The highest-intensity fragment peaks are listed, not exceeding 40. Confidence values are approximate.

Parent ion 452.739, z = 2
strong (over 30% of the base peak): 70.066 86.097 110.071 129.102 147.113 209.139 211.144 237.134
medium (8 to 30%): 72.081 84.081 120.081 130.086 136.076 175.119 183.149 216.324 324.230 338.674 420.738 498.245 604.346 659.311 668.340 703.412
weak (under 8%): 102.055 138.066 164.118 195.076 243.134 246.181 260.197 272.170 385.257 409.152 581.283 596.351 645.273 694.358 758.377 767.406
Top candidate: HVFNM(+15.99)LK (confident, 99%)
Chemical formula: C41H65N11O10S; Calculated mass: 903.4637 Da; Backbone bonds with an ion: 5 of 6; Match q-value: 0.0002; Organism: Homo sapiens; Neutral mass: 903.463 Da
Annotation: 110.071 = H immonium, 209.139 = a2, 86.097 = L/I immonium, 147.113 = y1, 237.134 = b2, 129.102 = y1-H2O, 84.081 = K-NH3 immonium, 120.081 = F immonium, 604.346 = y5-CH4SO, 130.086 = y1-NH3, 703.412 = y6-CH4SO, 420.738 = p-CH4SO^2+, 498.245 = b4, 668.340 = y5, 72.081 = V immonium, 767.406 = y6, 409.152 = int. FNM(+15.99), 581.283 = b5-CH4SO, 260.197 = y2, 645.273 = b5

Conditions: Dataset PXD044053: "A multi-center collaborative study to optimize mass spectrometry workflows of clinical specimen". The sample originates from Homo sapiens. Digestion was done with trypsin. Peptide fragmentation: HCD.